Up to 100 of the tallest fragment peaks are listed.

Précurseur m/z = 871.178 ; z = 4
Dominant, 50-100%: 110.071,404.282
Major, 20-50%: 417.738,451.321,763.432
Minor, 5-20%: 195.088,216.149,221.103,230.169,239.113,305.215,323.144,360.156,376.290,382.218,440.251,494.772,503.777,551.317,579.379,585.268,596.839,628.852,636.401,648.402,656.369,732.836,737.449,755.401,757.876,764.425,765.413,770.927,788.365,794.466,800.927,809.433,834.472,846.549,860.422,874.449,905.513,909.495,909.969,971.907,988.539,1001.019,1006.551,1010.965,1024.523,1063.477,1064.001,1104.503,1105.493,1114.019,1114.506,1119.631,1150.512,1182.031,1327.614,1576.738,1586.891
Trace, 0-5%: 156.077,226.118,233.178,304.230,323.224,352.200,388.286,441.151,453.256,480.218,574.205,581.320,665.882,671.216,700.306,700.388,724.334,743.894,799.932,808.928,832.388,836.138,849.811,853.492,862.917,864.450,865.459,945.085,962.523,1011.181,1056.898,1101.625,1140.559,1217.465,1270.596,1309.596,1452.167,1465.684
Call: [TMTpro]-VPFDAATLHTSTAMAAQHGMDDDGTGQK[TMTpro] 99%
Modified residues: a TMTpro tag on the N-terminus and a TMTpro tag on K28 | Calculated mass: 3480.6899 Da | Intensity explained: 64% | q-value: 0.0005 | From protein: Gelsolin (GSN, P06396) | Species: Homo sapiens | Observed mass: 3480.683 Da
Annotation: 110.071 -> imm H | 195.088 -> internal HG | 221.103 -> internal HT-H2O | 239.113 -> internal HT | 305.215 -> cleaved tag | 323.144 -> internal QHG | 352.200 -> internal TLH | 360.156 -> internal PFD | 376.290 -> a1 | 404.282 -> b1 | 451.321 -> y1 | 579.379 -> y2 | 628.852 -> b9++ | 636.401 -> y3 | 648.402 -> b3 | 724.334 -> y11-NH3++ | 732.836 -> y11++ | 737.449 -> y4 | 763.432 -> b4 | 764.425 -> b12-H2O++ | 788.365 -> y20+++ | 794.466 -> y5 | 799.932 -> b13-H2O++ | 808.928 -> b13++ | 809.433 -> b13++ 13C | 832.388 -> y13++ | 834.472 -> b5 | 865.459 -> b14-H2O++ | 874.449 -> b14++ | 905.513 -> b6 | 909.495 -> y6 | 909.969 -> b15++ | 988.539 -> b7-H2O | 1001.019 -> b17-NH3++ | 1006.551 -> b7 | 1010.965 -> y17-NH3++ | 1024.523 -> y7 | 1101.625 -> b8-H2O | 1104.503 -> y19-H2O++ | 1119.631 -> b8 | 1182.031 -> y20++ | 1270.596 -> y9 | 1309.596 -> y10-H2O | 1327.614 -> y10 | 1452.167 -> b26++

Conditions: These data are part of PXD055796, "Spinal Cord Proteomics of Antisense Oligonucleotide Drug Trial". Organism(s): Homo sapiens. Recorded for this sample: run type: fraction series; material: spinal cord tissue; extract: high-pH reversed-phase peptide fraction; fraction: 87. The protease used was trypsin. The fragmentation method was HCD, and the measurements were made on Orbitrap Astral.